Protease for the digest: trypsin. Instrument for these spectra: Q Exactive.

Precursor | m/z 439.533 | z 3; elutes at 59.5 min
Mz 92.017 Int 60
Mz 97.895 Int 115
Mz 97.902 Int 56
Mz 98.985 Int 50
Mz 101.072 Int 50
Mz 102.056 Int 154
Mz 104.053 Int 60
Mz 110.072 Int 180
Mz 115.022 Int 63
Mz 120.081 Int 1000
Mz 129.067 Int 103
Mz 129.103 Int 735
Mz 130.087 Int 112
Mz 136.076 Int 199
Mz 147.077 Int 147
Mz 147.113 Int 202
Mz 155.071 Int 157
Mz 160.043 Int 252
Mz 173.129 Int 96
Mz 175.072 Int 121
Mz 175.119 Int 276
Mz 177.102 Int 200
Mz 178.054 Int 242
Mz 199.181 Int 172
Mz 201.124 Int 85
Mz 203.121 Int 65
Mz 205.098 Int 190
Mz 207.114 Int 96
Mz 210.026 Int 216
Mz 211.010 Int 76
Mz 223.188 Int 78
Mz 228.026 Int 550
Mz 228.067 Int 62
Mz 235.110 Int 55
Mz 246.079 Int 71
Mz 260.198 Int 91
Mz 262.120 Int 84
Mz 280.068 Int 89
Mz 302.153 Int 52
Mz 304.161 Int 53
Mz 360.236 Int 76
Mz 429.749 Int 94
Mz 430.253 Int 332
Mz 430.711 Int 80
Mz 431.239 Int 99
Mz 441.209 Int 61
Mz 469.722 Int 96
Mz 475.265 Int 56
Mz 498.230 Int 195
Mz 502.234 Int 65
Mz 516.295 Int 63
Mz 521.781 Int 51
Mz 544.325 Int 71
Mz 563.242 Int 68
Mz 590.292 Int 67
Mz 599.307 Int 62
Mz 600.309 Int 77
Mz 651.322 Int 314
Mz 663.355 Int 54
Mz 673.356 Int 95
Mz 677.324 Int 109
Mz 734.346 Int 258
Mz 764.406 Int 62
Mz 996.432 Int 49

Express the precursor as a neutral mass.
1315.577 Da. Working: subtract the proton mass 1.00728 from the m/z, then multiply by 3.

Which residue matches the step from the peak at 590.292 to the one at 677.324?
Observed 87.032, residue mass 87.032, matched to serine (S).

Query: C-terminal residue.
It is arginine (R).

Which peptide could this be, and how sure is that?
SSFGGFGSN(+0.98)DGKR
Conf.: confident, 99%

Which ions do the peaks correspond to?
120.08 is imm F, 175.12 is y1, 734.35 is y7, 498.23 is y10^2, 147.08 is a2, 175.07 is b2, 677.32 is y6, 469.72 is y9^2, 262.12 is internal-FGG, 360.24 is y3, 590.29 is y5, 441.21 is y8^2, 475.27 is y4

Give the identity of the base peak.
m/z 120.081 is assigned as imm F, that is, the immonium ion of phenylalanine.